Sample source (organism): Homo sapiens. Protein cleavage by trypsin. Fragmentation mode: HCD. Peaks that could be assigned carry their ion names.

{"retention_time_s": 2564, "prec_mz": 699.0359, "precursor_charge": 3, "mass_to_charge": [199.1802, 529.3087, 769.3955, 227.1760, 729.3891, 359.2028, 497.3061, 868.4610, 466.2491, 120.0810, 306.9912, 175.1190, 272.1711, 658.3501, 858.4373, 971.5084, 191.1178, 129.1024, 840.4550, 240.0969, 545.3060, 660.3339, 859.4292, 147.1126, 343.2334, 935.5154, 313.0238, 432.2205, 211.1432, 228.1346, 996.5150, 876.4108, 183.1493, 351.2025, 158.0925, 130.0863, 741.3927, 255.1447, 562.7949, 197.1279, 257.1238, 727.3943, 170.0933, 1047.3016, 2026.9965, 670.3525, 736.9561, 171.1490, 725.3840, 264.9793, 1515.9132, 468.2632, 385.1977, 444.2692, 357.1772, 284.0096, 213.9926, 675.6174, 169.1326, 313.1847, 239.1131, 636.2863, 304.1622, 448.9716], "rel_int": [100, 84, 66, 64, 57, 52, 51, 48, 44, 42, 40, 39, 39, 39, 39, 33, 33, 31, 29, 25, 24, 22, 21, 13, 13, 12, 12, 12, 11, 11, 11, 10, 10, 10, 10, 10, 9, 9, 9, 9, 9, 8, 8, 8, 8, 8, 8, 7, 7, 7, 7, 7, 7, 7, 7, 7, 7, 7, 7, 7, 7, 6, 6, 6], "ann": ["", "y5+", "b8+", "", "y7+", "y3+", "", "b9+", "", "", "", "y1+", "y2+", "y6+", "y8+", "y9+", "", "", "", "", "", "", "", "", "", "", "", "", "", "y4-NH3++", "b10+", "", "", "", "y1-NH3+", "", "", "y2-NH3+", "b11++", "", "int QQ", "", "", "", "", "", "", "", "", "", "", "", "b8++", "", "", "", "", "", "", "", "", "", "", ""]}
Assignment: DVARGQAAVQQLQ[Deamidated]AEGLSPR, probability 99%
Theoretical neutral mass: 2094.0818 Da
Precursor error: +2.0 ppm
Share of listed intensity explained: 41%
Protein match: Carbonyl reductase [NADPH] 3 (CBR3, O75828)
Species: Homo sapiens
Residues the ladder does not order: D1-A8, G16-L17